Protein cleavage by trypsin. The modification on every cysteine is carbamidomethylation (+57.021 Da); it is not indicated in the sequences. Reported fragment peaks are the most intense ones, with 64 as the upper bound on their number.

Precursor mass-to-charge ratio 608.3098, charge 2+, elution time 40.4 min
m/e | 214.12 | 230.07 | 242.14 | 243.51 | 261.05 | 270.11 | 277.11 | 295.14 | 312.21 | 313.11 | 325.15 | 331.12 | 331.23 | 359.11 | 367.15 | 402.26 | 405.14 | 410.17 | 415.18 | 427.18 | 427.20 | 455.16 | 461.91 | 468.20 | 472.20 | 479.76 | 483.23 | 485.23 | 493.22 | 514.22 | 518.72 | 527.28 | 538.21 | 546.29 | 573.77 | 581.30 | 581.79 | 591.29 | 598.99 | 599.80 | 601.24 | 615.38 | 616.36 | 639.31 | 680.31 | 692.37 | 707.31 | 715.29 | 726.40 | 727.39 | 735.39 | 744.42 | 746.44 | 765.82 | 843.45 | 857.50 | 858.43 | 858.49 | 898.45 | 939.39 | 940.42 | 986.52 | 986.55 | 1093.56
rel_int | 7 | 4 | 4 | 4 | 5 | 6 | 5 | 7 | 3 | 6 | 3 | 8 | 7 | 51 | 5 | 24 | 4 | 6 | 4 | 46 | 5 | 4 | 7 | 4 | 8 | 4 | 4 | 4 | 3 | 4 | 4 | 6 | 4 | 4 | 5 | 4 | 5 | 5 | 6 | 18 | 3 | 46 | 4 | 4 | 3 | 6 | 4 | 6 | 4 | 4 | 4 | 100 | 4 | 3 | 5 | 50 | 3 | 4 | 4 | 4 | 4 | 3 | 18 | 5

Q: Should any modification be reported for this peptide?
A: Negative.

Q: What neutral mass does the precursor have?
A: (m/z − 1.00728) × 2 = 1214.605 Da.

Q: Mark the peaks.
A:
- y3, 331.23
- y4, 402.26
- y6, 615.38
- y7, 744.42
- y8, 857.50
- y9, 986.55
- b3, 359.11
- b4, 472.20
- b5, 601.24
- b6, 715.29
- y7-H2O, 726.40
- y7-NH3, 727.39
- b9-NH3, 939.39
- a3, 331.12
- precursor-NH3++, 599.80
- internal NV, 214.12

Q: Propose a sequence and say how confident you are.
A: DNELENVAALK [99%]

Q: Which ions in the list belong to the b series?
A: b3, b4, b5 and b6.

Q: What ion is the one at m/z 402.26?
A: m/z 402.26 is identified as y4, representing the last 4 residues (AALK), charge 1+.